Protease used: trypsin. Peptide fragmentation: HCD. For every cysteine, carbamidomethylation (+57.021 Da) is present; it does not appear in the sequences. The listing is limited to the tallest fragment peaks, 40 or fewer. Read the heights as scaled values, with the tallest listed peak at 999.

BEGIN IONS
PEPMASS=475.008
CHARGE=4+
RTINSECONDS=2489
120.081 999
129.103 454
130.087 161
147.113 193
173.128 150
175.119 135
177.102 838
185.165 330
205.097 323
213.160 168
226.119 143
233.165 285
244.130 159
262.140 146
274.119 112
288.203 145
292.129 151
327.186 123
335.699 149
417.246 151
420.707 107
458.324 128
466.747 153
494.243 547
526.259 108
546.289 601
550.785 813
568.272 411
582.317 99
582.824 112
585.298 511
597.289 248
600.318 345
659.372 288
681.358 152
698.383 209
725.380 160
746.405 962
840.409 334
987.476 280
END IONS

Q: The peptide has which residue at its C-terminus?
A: Lysine, K.

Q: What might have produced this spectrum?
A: DKLNNLVLFDKATYDK [almost certain, 99%]

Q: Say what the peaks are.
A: F immonium at 120.08, y9++ at 550.79, y8++ at 494.24, b5 at 585.30, y1-H2O at 129.10, b5-NH3 at 568.27, y10++ at 600.32, y7 at 840.41, internal-LV-CO at 185.17, y8 at 987.48, y5 at 597.29, b6 at 698.38, y1 at 147.11, internal-LV at 213.16, y1-NH3 at 130.09, y6 at 725.38, b2 at 244.13, b6-NH3 at 681.36, y2 at 262.14, b2-H2O at 226.12, y7++ at 420.71

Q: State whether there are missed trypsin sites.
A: 2 skipped, after K2 and K11.

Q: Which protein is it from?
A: Small ribosomal subunit protein eS25 (RPS25, P62851), residues 42 to 57.